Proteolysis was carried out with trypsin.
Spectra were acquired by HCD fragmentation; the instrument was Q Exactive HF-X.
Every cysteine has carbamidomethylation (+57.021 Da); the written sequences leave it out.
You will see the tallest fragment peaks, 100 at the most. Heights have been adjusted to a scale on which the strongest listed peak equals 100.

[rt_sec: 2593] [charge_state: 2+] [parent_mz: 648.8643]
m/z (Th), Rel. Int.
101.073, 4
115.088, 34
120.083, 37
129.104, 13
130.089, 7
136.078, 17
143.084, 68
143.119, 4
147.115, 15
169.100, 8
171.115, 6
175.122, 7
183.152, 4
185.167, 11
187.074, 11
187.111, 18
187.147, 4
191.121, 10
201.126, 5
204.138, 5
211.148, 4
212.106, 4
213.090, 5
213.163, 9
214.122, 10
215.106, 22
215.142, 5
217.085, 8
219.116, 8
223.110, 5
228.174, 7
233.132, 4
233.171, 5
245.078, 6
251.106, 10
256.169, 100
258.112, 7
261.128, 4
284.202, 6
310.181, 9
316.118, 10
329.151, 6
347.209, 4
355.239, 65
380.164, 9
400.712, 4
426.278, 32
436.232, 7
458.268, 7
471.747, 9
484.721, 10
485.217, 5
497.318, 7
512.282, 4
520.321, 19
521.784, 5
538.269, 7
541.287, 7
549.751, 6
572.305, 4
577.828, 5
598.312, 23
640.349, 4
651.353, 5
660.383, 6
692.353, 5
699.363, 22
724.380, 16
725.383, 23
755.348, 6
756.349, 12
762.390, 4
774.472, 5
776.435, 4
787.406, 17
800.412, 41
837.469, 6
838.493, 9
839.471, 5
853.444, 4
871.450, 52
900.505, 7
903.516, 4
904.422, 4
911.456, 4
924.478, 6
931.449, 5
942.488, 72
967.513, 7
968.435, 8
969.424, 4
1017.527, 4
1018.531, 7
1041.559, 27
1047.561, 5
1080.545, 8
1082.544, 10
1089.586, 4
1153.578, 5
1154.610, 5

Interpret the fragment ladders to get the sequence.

Precursor record: m/z 648.8643 | charge 2+ | neutral mass 1295.714 Da.

y-ion ladder, read starting at the C-terminus, from H2O plus a proton (19.018):
y1 175.122: +156.104 = R
y3 347.209: +172.087 = a mass that would fit A + T
y5 541.287: +194.078 = a mass that would fit G + H
y6 598.312: +57.025 = G
y7 699.363: +101.051 = T
y8 800.412: +101.049 = T
y9 871.450: +71.038 = A
y10 942.488: +71.038 = A
y11 1041.559: +99.071 = V
Last y ion to MH+: 255.16 = a mass that would fit R + V

Stepping through the b ions from the N-terminus, beginning from a proton (1.007):
b? 143.084: +142.077 = possibly A + A
b? 256.169: +113.085 = L/I
b? 355.239: +99.070 = V
b? 426.278: +71.039 = A
b? 497.318: +71.040 = A

Putting the steps together: (142.077 Da)LVAATTG(194.078 Da)(172.087 Da)R. This is not a full sequence. I and L are not distinguished.

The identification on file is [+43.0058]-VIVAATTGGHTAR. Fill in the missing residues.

- [+43.0058]-V: calculated 142.074, observed 142.077
- GH: calculated 194.080, observed 194.078
- TA: calculated 172.085, observed 172.087
The whole peptide comes to 1295.695 Da, against 1295.714 measured.

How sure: highly likely, 90%
Explained peaks:
| m/z | ion |
|---|---|
| 115.088 | a1 |
| 143.084 | b1 |
| 143.119 | internal VA-CO |
| 171.115 | internal VA |
| 175.122 | y1 |
| 185.167 | internal IV-CO |
| 213.163 | internal IV |
| 228.174 | a2 |
| 256.169 | b2 |
| 284.202 | internal IVA |
| 347.209 | y3 |
| 355.239 | b3 |
| 400.712 | y8^2+ |
| 426.278 | b4 |
| 436.232 | y9^2+ |
| 471.747 | y10^2+ |
| 497.318 | b5 |
| 512.282 | y11-H2O^2+ |
| 541.287 | y5 |
| 577.828 | y12^2+ |
| 598.312 | y6 |
| 640.349 | parent-NH3^2+ |
| 699.363 | y7 |
| 800.412 | y8 |
| 853.444 | y9-H2O |
| 871.450 | y9 |
| 924.478 | y10-H2O |
| 942.488 | y10 |
| 1041.559 | y11 |